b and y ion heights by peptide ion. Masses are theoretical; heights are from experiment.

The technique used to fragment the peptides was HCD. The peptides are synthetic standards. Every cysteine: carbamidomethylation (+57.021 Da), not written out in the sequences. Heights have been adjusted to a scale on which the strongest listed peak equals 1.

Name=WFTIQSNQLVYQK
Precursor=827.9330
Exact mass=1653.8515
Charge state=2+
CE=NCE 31
- [147.11, 0.376] (y1)
- [275.17, 0.219] (y2)
- [334.15, 0.816] (b2)
- [435.20, 0.625] (b3)
- [438.23, 1.000] (y3)
- [490.26, 0.013] (y8^2)
- [537.30, 0.426] (y4)
- [548.29, 0.047] (b4)
- [650.39, 0.218] (y5)
- [676.35, 0.018] (b5)
- [763.38, 0.026] (b6)
- [778.45, 0.101] (y6)
- [892.49, 0.271] (y7)
- [979.52, 0.515] (y8)
- [1005.48, 0.054] (b8)
- [1107.58, 0.554] (y9)
- [1118.56, 0.043] (b9)
- [1217.63, 0.011] (b10)
- [1220.66, 0.266] (y10)
- [1321.71, 0.500] (y11)
- [1380.69, 0.012] (b11)
- [1468.78, 0.084] (y12)

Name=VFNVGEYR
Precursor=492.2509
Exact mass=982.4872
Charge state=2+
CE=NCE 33
- [175.12, 0.270] (y1)
- [247.14, 0.181] (b2)
- [338.18, 0.329] (y2)
- [361.19, 0.128] (b3)
- [467.22, 0.042] (y3)
- [524.25, 0.525] (y4)
- [623.31, 0.292] (y5)
- [737.36, 1.000] (y6)
- [884.43, 0.312] (y7)

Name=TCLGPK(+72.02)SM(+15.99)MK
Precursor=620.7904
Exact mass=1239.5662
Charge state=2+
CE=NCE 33
- [147.11, 0.060] (y1)
- [278.15, 0.054] (y2)
- [375.17, 0.004] (b3)
- [405.20, 0.201] (y6^2)
- [425.19, 0.095] (y3)
- [432.19, 0.095] (b4)
- [433.71, 0.122] (y7^2)
- [490.25, 0.061] (y8^2)
- [512.22, 0.287] (y4)
- [712.34, 0.063] (y5)
- [809.39, 0.444] (y6)
- [866.41, 1.000] (y7)
- [979.50, 0.514] (y8)

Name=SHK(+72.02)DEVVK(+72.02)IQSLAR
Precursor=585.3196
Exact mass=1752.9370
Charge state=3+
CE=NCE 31
- [175.12, 0.144] (y1)
- [180.12, 0.003] (y3^2)
- [213.11, 0.002] (b3^2)
- [225.10, 0.119] (b2)
- [246.16, 0.160] (y2)
- [270.62, 0.001] (b4^2)
- [287.67, 0.016] (y5^2)
- [335.15, 0.078] (b5^2)
- [344.21, 0.063] (y6^2)
- [359.24, 0.108] (y3)
- [384.68, 0.022] (b6^2)
- [425.21, 0.156] (b3)
- [444.27, 0.059] (y7^2)
- [446.27, 0.582] (y4)
- [493.80, 0.021] (y8^2)
- [534.27, 0.121] (b8^2)
- [540.24, 0.133] (b4)
- [543.34, 0.002] (y9^2)
- [574.33, 1.000] (y5)
- [590.81, 0.018] (b9^2)
- [669.28, 0.416] (b5)
- [687.41, 0.909] (y6)
- [698.36, 0.029] (b11^2)
- [768.35, 0.664] (b6)
- [867.42, 0.484] (b7)
- [887.53, 0.414] (y7)
- [986.60, 0.142] (y8)
- [1067.54, 0.183] (b8)
- [1085.67, 0.006] (y9)
- [1180.62, 0.022] (b9)

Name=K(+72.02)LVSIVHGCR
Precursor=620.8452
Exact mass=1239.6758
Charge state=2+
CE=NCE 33
- [175.12, 0.270] (y1)
- [314.21, 1.000] (b2)
- [314.65, 0.018] (y5^2)
- [392.17, 0.059] (y3)
- [413.28, 0.684] (b3)
- [500.31, 0.129] (b4)
- [613.39, 0.063] (b5)
- [712.46, 0.022] (b6)
- [849.52, 0.035] (b7)

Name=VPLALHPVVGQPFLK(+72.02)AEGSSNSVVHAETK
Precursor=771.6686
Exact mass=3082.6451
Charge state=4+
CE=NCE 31
- [147.11, 0.354] (y1)
- [197.13, 0.651] (b2)
- [248.16, 0.582] (y2)
- [293.15, 0.094] (y5^2)
- [310.21, 0.103] (b3)
- [364.73, 0.406] (b7^2)
- [377.20, 0.447] (y3)
- [381.25, 0.021] (b4)
- [414.26, 0.269] (b8^2)
- [435.74, 0.172] (y8^2)
- [448.24, 0.408] (y4)
- [463.79, 0.047] (b9^2)
- [492.76, 0.073] (y9^2)
- [494.33, 0.069] (b5)
- [536.28, 0.043] (y10^2)
- [539.27, 0.135] (y15^3)
- [556.33, 0.370] (b11^2)
- [585.30, 0.851] (y5)
- [608.30, 0.263] (y12^2)
- [631.39, 0.463] (b6)
- [658.34, 0.729] (y18^3)
- [672.82, 0.247] (y13^2)
- [678.40, 0.101] (b13^2)
- [684.37, 0.454] (y6)
- [708.34, 1.000] (y14^2)
- [728.45, 0.222] (b7)
- [734.94, 0.113] (b14^2)
- [783.44, 0.222] (y7)
- [808.40, 0.194] (y15^2)
- [827.51, 0.074] (b8)
- [864.94, 0.591] (y16^2)
- [870.47, 0.173] (y8)
- [925.49, 0.086] (y26^3)
- [926.58, 0.105] (b9)
- [938.48, 0.131] (y17^2)
- [963.55, 0.047] (b18^2)
- [983.60, 0.148] (b10)
- [984.51, 0.193] (y9)
- [987.00, 0.222] (y18^2)
- [995.53, 0.086] (y28^3)
- [1071.54, 0.087] (y10)
- [1079.54, 0.069] (y20^2)
- [1111.66, 0.653] (b11)
- [1158.57, 0.011] (y11)
- [1208.71, 0.047] (b12)
- [1215.60, 0.298] (y12)
- [1227.14, 0.098] (y23^2)
- [1295.67, 0.013] (y24^2)
- [1344.64, 0.233] (y13)
- [1387.73, 0.047] (y26^2)
- [1415.68, 0.250] (y14)
- [1468.87, 0.010] (b14)
- [1615.79, 0.064] (y15)
- [1728.88, 0.016] (y16)

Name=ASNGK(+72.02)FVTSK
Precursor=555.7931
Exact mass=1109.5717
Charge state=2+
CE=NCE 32
- [147.11, 0.482] (y1)
- [159.08, 0.478] (b2)
- [234.14, 0.495] (y2)
- [273.12, 0.067] (b3)
- [330.14, 0.327] (b4)
- [335.19, 0.982] (y3)
- [391.23, 0.015] (y6^2)
- [419.74, 0.077] (y7^2)
- [434.26, 0.319] (y4)
- [476.76, 0.156] (y8^2)
- [520.27, 0.169] (y9^2)
- [530.26, 0.030] (b5)
- [581.33, 1.000] (y5)
- [776.39, 0.008] (b7)
- [781.45, 0.288] (y6)
- [838.47, 0.799] (y7)
- [877.44, 0.017] (b8)
- [952.51, 0.525] (y8)
- [1039.54, 0.084] (y9)

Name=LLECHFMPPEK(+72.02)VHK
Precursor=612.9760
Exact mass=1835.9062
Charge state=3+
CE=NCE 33
- [147.11, 0.253] (y1)
- [227.18, 0.225] (b2)
- [284.17, 0.211] (y2)
- [383.24, 0.076] (y3)
- [405.23, 0.060] (y6^2)
- [453.76, 0.385] (y7^2)
- [583.36, 0.116] (y4)
- [661.34, 0.125] (y10^2)
- [712.40, 0.105] (y5)
- [809.45, 0.600] (y6)
- [906.50, 1.000] (y7)
- [1037.54, 0.225] (y8)
- [1184.61, 0.161] (y9)

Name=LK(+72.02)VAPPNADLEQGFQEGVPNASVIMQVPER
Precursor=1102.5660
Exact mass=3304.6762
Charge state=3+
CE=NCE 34
- [175.12, 0.145] (y1)
- [314.21, 0.301] (b2)
- [380.19, 0.034] (y6^2)
- [401.21, 0.278] (y3)
- [413.28, 0.219] (b3)
- [484.31, 0.151] (b4)
- [500.28, 0.105] (y4)
- [581.37, 0.029] (b5)
- [628.34, 0.124] (y5)
- [759.38, 0.157] (y6)
- [863.50, 0.028] (b8)
- [872.47, 0.204] (y7)
- [971.53, 0.081] (y8)
- [978.53, 0.023] (b9)
- [1058.57, 0.125] (y9)
- [1091.61, 0.046] (b10)
- [1129.60, 0.097] (y10)
- [1220.65, 0.027] (b11)
- [1243.65, 0.043] (y11)
- [1340.70, 1.000] (y12)
- [1496.79, 0.078] (y14)
- [1552.80, 0.035] (b14)
- [1625.83, 0.043] (y15)

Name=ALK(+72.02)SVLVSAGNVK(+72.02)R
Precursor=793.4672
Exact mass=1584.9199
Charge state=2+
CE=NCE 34
- [175.12, 0.181] (y1)
- [185.13, 0.056] (b2)
- [375.24, 0.054] (y2)
- [385.24, 0.386] (b3)
- [472.28, 0.089] (b4)
- [474.30, 0.033] (y3)
- [571.34, 0.040] (b5)
- [588.35, 0.054] (y4)
- [645.37, 0.261] (y5)
- [684.43, 0.037] (b6)
- [716.40, 0.233] (y6)
- [803.44, 1.000] (y7)
- [902.51, 0.701] (y8)
- [1015.59, 0.849] (y9)
- [1114.66, 0.256] (y10)
- [1201.69, 0.592] (y11)
- [1401.81, 0.067] (y12)

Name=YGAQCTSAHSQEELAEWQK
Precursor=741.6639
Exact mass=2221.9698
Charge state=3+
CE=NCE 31
- [147.11, 0.419] (y1)
- [221.09, 1.000] (b2)
- [275.17, 0.103] (y2)
- [292.13, 0.474] (b3)
- [331.17, 0.104] (y5^2)
- [461.25, 0.284] (y3)
- [580.22, 0.016] (b5)
- [590.29, 0.077] (y4)
- [596.25, 0.049] (b11^2)
- [624.30, 0.042] (y10^2)
- [660.77, 0.066] (b12^2)
- [661.33, 0.339] (y5)
- [692.83, 0.129] (y11^2)
- [725.29, 0.111] (b13^2)
- [728.35, 0.037] (y12^2)
- [771.86, 0.042] (y13^2)
- [774.41, 0.034] (y6)
- [817.35, 0.056] (b15^2)
- [822.39, 0.095] (y14^2)
- [902.40, 0.336] (y15^2)
- [903.46, 0.305] (y7)
- [966.43, 0.097] (y16^2)
- [976.39, 0.112] (b9)
- [1001.95, 0.069] (y17^2)
- [1030.46, 0.306] (y18^2)
- [1032.50, 0.222] (y8)
- [1247.59, 0.154] (y10)
- [1384.65, 0.053] (y11)